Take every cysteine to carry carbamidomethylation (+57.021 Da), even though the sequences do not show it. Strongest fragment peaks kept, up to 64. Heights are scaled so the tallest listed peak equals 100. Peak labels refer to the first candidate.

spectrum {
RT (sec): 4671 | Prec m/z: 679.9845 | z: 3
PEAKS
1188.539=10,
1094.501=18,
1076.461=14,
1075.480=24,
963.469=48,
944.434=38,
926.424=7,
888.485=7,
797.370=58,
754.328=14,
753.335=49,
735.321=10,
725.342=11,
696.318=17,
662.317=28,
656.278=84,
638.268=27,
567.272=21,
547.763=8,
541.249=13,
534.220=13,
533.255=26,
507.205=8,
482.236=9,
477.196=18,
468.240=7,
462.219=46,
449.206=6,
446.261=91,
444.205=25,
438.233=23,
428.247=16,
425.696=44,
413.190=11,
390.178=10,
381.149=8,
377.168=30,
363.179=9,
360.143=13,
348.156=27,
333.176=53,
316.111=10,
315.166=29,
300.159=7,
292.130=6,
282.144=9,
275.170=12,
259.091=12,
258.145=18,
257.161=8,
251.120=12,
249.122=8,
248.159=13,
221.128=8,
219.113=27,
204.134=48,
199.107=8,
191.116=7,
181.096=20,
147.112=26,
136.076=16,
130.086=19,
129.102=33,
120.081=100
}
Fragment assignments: y1 (147.112); y2 (275.170); y3 (438.233); y4 (567.272); y5 (696.318); y6 (797.370); y7 (944.434); y8 (1075.480); y9 (1188.539); b4 (413.190); b5 (541.249); b6 (656.278); b7 (753.335); b7++ (377.168); b8++ (425.696); b9 (963.469); b9++ (482.236); b10 (1094.501); b10++ (547.763); y1-H2O (129.102); y1-NH3 (130.086); y2-H2O (257.161); y2-NH3 (258.145); y6-H2O++ (390.178); y7-H2O (926.424); b6-H2O (638.268); b7-H2O (735.321); int(FT-CO) (221.128); int(FT) (249.122); int(EE) (259.091); int(YQ) (292.130); int(HQD) (381.149); int(FTEE) (507.205); immonium F (120.081); immonium Y (136.076)
Top candidate: AGFHQDPPLMFTEEYQK [99%]
PTMs: none
Formula: C93H132N22O28S
Theoretical neutral mass: 2036.9302 Da
Precursor mass error: +0.7 ppm
Cleavages seen: 13 of 16
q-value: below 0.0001
Taxon: Homo sapiens
Precursor neutral mass: 2036.932 Da
Specificity: one end was not made by the enzyme
Residues the ladder does not order: A1-H4

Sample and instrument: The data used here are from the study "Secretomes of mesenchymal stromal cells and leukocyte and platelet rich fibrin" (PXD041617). Organism: Homo sapiens. Recorded for this sample: material: L-PRF conditioned medium; extract: conditioned medium, 3 kDa ultrafiltration. The peptides result from digestion with trypsin. The instrument in this experiment was LTQ Orbitrap Elite; ions were fragmented by HCD.